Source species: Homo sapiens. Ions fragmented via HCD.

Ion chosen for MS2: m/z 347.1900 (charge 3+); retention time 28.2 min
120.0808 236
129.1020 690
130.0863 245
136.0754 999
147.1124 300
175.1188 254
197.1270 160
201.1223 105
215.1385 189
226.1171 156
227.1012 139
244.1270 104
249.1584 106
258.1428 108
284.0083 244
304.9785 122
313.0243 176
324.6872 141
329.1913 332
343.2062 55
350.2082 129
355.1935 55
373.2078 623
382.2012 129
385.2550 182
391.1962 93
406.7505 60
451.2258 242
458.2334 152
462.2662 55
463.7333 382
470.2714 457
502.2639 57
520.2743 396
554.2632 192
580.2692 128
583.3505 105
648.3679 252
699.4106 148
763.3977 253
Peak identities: 120.0808 imm F | 129.1020 y(1)-H2O | 130.0863 y(1)-NH3 | 136.0754 imm Y | 147.1124 y(1) | 227.1012 internal PE | 244.1270 internal DK | 249.1584 a(2) | 258.1428 y(2)-H2O | 324.6872 y(5) 2+ | 355.1935 y(3)-H2O | 373.2078 y(3) | 382.2012 y(6) 2+ | 391.1962 internal DKF | 463.7333 y(7) 2+ | 502.2639 b(4)-H2O | 520.2743 b(4) | 648.3679 y(5) | 763.3977 y(6)
Call: IYDKFPEK (prob. 90%)
Modifications: none | Calculated monoisotopic mass: 1038.5386 Da | Intensity explained: 59% | Bond coverage: 6 of 7 | Measured neutral mass: 1038.548 Da